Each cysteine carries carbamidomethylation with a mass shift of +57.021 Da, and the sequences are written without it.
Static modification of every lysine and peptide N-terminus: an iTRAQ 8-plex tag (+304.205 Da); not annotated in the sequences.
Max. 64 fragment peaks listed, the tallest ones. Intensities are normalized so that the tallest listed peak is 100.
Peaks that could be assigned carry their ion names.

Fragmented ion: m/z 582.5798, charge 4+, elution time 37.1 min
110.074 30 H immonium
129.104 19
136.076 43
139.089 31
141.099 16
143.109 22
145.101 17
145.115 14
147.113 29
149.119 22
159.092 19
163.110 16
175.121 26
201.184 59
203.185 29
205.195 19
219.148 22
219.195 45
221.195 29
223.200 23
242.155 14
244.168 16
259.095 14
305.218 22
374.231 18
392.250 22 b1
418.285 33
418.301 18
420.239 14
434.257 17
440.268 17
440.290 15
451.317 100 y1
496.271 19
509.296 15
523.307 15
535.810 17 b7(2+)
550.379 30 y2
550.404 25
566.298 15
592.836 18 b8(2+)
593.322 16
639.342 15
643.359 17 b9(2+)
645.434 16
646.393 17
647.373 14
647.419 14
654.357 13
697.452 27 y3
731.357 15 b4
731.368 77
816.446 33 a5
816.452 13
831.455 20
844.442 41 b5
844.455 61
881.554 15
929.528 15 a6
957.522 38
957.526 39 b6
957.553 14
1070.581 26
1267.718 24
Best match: SHSDLLINTMDVFVK
Estimated probability: 0.99
Modifications: only the fixed ones; Elemental formula: C90[13C]14H171N25[15N]2O30S; Calculated mass: 2326.2816 Da; Share of listed intensity explained: 26%; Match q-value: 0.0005; Protein: DNA-dependent protein kinase catalytic subunit (PRKDC, A0ABI7XI95); Taxon: Felis catus; Neutral mass: 2326.290 Da; Stretches of unproven order: H2-D4, M10-V12

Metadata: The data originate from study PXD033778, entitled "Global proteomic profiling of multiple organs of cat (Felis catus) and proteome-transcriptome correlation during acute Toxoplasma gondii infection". The material is from Felis catus. Conditions of this sample: time: 7 days post-infection. The digesting enzyme was trypsin. The peptides were measured on TripleTOF 5600.